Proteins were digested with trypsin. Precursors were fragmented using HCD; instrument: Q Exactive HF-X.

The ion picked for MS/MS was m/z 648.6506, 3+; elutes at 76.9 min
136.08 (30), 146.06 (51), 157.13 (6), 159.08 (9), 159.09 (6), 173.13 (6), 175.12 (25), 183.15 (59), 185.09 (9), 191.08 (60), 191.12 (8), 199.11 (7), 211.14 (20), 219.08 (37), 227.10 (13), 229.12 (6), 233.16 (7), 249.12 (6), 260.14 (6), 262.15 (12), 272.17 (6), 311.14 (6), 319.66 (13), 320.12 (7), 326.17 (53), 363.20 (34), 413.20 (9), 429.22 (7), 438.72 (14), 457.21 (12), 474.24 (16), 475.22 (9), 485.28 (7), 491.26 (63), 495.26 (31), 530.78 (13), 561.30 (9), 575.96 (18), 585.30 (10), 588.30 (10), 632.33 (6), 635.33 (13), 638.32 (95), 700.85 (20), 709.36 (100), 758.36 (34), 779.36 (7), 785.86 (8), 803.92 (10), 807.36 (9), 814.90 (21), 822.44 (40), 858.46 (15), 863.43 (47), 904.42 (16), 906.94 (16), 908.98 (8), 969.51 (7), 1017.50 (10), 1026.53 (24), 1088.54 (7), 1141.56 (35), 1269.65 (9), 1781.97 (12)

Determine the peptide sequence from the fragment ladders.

Taking the precursor at m/z 648.6506 with its charge of 3+, we get a neutral mass of 1942.930 Da.

y ladder as read from the C-terminus, with water plus a proton (19.018) as the base:
y1 175.12: +156.10 = R
y2 262.15: +87.03 = S
y3 363.20: +101.05 = T
y4 491.26: +128.06 = Q
y5 638.32: +147.06 = F
y6 709.36: +71.04 = A
y7 822.44: +113.08 = L/I
y8 969.51: +147.07 = F
y9 1026.53: +57.02 = G
y10 1141.56: +115.03 = D
y11 1269.65: +128.09 = K
Whole peptide (MH+) minus the last y ion: 674.29 = residues left unassigned

Take a proton (1.007) as the start and read the b series from the N-terminus:
b2 219.08: +218.07 = a gap, perhaps A + M(+15.99), or M + S
b4 429.22: +210.14 = a gap, perhaps L/I + P

b 429.22 plus y 1269.65 differs from the neutral mass plus two protons by 246.07 = a gap, perhaps D + M

Together the steps give <gap 218.07><gap 210.14><gap 246.07>KDGFLAFQTSR, with each open stretch written as its mass. Mass does not tell L from I, so L stands for either.

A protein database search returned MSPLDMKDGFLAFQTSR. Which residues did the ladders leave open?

- MS: calculated 218.073, observed 218.07
- PL: calculated 210.137, observed 210.14
- DM: calculated 246.067, observed 246.07
Calculated mass 1942.928 Da; observed 1942.930 Da.

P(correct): 99%
Marked peaks: y1 at 175.12; int(PL-CO) at 183.15; int(SP) at 185.09; a2 at 191.08; int(PL) at 211.14; b2 at 219.08; int(LD) at 229.12; int(MK) at 260.14; y2 at 262.15; y5²⁺ at 319.66; int(DGF) at 320.12; int(PLD) at 326.17; y3 at 363.20; int(SPLD) at 413.20; b4 at 429.22; int(PLDM) at 457.21; y4 at 491.26; y15³⁺ at 575.96; int(PLDMK) at 585.30; y11²⁺ at 635.33; y5 at 638.32; y12²⁺ at 700.85; y6 at 709.36; y13²⁺ at 758.36; y14²⁺ at 814.90; y7 at 822.44; y15²⁺ at 863.43; y16²⁺ at 906.94; y8 at 969.51; y9 at 1026.53; y10 at 1141.56; y11 at 1269.65